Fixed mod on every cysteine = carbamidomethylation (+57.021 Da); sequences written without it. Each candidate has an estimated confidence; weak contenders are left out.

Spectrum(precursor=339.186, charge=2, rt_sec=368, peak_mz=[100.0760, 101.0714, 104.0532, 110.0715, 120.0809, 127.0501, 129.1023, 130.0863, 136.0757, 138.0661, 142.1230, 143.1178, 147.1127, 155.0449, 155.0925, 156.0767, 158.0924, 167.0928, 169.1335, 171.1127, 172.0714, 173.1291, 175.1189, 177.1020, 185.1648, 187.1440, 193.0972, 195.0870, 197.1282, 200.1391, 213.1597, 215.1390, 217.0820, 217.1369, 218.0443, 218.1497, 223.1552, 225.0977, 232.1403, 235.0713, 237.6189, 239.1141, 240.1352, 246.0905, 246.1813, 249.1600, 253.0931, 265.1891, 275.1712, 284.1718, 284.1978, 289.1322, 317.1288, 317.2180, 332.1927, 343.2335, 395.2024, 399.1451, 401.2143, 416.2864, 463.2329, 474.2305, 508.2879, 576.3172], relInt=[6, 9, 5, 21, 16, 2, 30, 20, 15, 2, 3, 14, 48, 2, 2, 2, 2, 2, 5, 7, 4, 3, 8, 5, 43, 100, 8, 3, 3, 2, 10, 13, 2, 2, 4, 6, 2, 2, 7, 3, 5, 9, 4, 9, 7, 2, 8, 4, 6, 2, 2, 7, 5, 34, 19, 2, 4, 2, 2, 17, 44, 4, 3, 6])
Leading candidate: TLMGGAK
Certainty: secure
Modifications: none
Elemental formula: C28H52N8O9S
Bond coverage: 6 of 6
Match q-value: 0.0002
Species: Salmo salar
Measured neutral mass: 676.357 Da
Fragment matches:
- M immonium, 104.05
- y_1-H2O, 129.10
- y_1-NH3, 130.09
- y_1, 147.11
- a_2, 187.14
- b_2-H2O, 197.13
- y_2-H2O, 200.14
- b_2, 215.14
- y_2, 218.15
- int MGG, 246.09
- y_3, 275.17
- int MGGA, 317.13
- y_4, 332.19
- y_5, 463.23
- y_6, 576.32

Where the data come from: This one is from Salmo salar. Sample details: material: blood serum. Proteolytic enzyme: trypsin. MS/MS on Q Exactive, fragmentation by HCD.